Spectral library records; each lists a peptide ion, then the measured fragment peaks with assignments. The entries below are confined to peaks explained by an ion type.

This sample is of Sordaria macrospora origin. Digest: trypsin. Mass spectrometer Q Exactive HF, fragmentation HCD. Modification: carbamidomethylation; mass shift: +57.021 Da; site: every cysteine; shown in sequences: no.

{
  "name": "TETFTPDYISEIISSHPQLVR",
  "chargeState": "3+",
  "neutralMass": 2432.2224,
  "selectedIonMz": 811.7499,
  "msms": [
  {"mass": 231.0975, "ab": 1000, "label": "b2"},
  {"mass": 923.5098, "ab": 900, "label": "y8"},
  {"mass": 203.1027, "ab": 839, "label": "a2"},
  {"mass": 612.3857, "ab": 827, "label": "y5"},
  {"mass": 376.1511, "ab": 770, "label": "internal-PDY"},
  {"mass": 1365.7327, "ab": 645, "label": "y12"},
  {"mass": 213.0876, "ab": 612, "label": "b2-H2O"},
  {"mass": 1036.5767, "ab": 603, "label": "y9"},
  {"mass": 221.1290, "ab": 550, "label": "internal-TF-CO"},
  {"mass": 332.1482, "ab": 518, "label": "b3"},
  {"mass": 314.1332, "ab": 509, "label": "b3-H2O"},
  {"mass": 249.1254, "ab": 291, "label": "internal-TF"},
  {"mass": 175.1191, "ab": 222, "label": "y1"},
  {"mass": 489.2345, "ab": 221, "label": "internal-PDYI"},
  {"mass": 749.4420, "ab": 199, "label": "y6"},
  {"mass": 1149.6624, "ab": 197, "label": "y10"},
  {"mass": 836.4665, "ab": 171, "label": "y7"},
  {"mass": 1278.7257, "ab": 152, "label": "y11"}
]
}
Reliability: 99%

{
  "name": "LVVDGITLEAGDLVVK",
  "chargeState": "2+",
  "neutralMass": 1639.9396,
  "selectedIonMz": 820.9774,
  "msms": [
  {"mass": 185.1653, "ab": 1000, "label": "a2"},
  {"mass": 213.1602, "ab": 991, "label": "b2"},
  {"mass": 1044.6011, "ab": 799, "label": "y10"},
  {"mass": 830.4595, "ab": 358, "label": "y8"},
  {"mass": 1329.7153, "ab": 357, "label": "y13"},
  {"mass": 385.2093, "ab": 258, "label": "internal-VDGI"},
  {"mass": 701.4172, "ab": 255, "label": "y7"},
  {"mass": 286.1396, "ab": 252, "label": "internal-DGI"},
  {"mass": 272.1245, "ab": 230, "label": "internal-VDG"},
  {"mass": 943.5489, "ab": 229, "label": "y9"},
  {"mass": 630.3818, "ab": 198, "label": "y6"},
  {"mass": 1428.8048, "ab": 125, "label": "y14"},
  {"mass": 458.3326, "ab": 100, "label": "y4"},
  {"mass": 246.1812, "ab": 99, "label": "y2"}
]
}
Reliability: 99%

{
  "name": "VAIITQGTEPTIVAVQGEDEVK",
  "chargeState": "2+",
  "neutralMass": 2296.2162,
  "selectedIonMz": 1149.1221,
  "msms": [
  {"mass": 1384.7303, "ab": 1000, "label": "y13"},
  {"mass": 284.1970, "ab": 575, "label": "b3"},
  {"mass": 1671.8457, "ab": 381, "label": "y16"},
  {"mass": 974.4785, "ab": 325, "label": "y9"},
  {"mass": 1073.5450, "ab": 258, "label": "y10"},
  {"mass": 171.1131, "ab": 220, "label": "b2"},
  {"mass": 903.4443, "ab": 207, "label": "y8"},
  {"mass": 676.3162, "ab": 206, "label": "y6"},
  {"mass": 1513.7581, "ab": 200, "label": "y14"},
  {"mass": 804.3731, "ab": 181, "label": "y7"},
  {"mass": 1900.9384, "ab": 148, "label": "y18"},
  {"mass": 787.3495, "ab": 127, "label": "y7-NH3"},
  {"mass": 397.2809, "ab": 119, "label": "b4"},
  {"mass": 1614.8145, "ab": 114, "label": "y15"},
  {"mass": 895.4827, "ab": 111, "label": "b9-H2O"},
  {"mass": 369.2881, "ab": 98, "label": "a4"},
  {"mass": 581.3629, "ab": 89, "label": "internal-PTIVAV"},
  {"mass": 385.2463, "ab": 88, "label": "internal-TIVA"},
  {"mass": 215.1390, "ab": 54, "label": "internal-IT"},
  {"mass": 230.1143, "ab": 53, "label": "internal-TQ"},
  {"mass": 1186.6230, "ab": 51, "label": "y11"},
  {"mass": 480.3176, "ab": 51, "label": "b5-H2O"},
  {"mass": 1882.9241, "ab": 45, "label": "y18-H2O"},
  {"mass": 498.3293, "ab": 45, "label": "b5"},
  {"mass": 411.2607, "ab": 41, "label": "internal-PTIV"},
  {"mass": 683.4106, "ab": 39, "label": "b7"},
  {"mass": 490.2506, "ab": 39, "label": "y4"},
  {"mass": 482.2968, "ab": 38, "label": "internal-PTIVA"},
  {"mass": 199.1807, "ab": 38, "label": "internal-II-CO"},
  {"mass": 1799.8998, "ab": 36, "label": "y17"},
  {"mass": 400.2179, "ab": 34, "label": "internal-ITQG"},
  {"mass": 343.1991, "ab": 31, "label": "internal-ITQ"},
  {"mass": 197.1294, "ab": 29, "label": "internal-IT-H2O"},
  {"mass": 325.1877, "ab": 28, "label": "internal-ITQ-H2O"},
  {"mass": 227.1766, "ab": 27, "label": "internal-II"},
  {"mass": 626.3936, "ab": 27, "label": "b6"},
  {"mass": 786.3615, "ab": 27, "label": "y7-H2O"},
  {"mass": 328.2222, "ab": 25, "label": "internal-IIT"},
  {"mass": 766.4429, "ab": 25, "label": "b8-H2O"}
]
}
Reliability: 99%

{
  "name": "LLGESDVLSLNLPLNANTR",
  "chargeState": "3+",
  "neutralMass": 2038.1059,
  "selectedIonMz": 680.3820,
  "msms": [
  {"mass": 785.4285, "ab": 1000, "label": "y7"},
  {"mass": 199.1812, "ab": 215, "label": "a2"},
  {"mass": 575.2944, "ab": 185, "label": "y5"},
  {"mass": 688.3799, "ab": 156, "label": "y6"},
  {"mass": 183.1498, "ab": 126, "label": "internal-LP-CO"},
  {"mass": 173.1289, "ab": 118, "label": "internal-LS-CO"},
  {"mass": 201.1241, "ab": 117, "label": "internal-LS"},
  {"mass": 1012.5507, "ab": 103, "label": "y9"},
  {"mass": 227.1759, "ab": 99, "label": "b2"},
  {"mass": 228.1362, "ab": 84, "label": "internal-LN"},
  {"mass": 714.3638, "ab": 84, "label": "b7"},
  {"mass": 175.1200, "ab": 79, "label": "y1"},
  {"mass": 896.4720, "ab": 71, "label": "b9-H2O"},
  {"mass": 898.5129, "ab": 65, "label": "y8"},
  {"mass": 211.1446, "ab": 43, "label": "internal-LP"},
  {"mass": 200.1399, "ab": 33, "label": "internal-LN-CO"},
  {"mass": 187.0718, "ab": 29, "label": "internal-GE"},
  {"mass": 768.3954, "ab": 28, "label": "y7-NH3"},
  {"mass": 393.2231, "ab": 26, "label": "y7^2+"},
  {"mass": 461.2472, "ab": 23, "label": "y4"},
  {"mass": 615.3033, "ab": 23, "label": "b6"},
  {"mass": 325.1892, "ab": 23, "label": "internal-NLP"},
  {"mass": 183.1137, "ab": 22, "label": "internal-LS-H2O"},
  {"mass": 696.3569, "ab": 21, "label": "b7-H2O"},
  {"mass": 558.2628, "ab": 19, "label": "y5-NH3"},
  {"mass": 158.0934, "ab": 18, "label": "y1-NH3"}
]
}
Reliability: 99%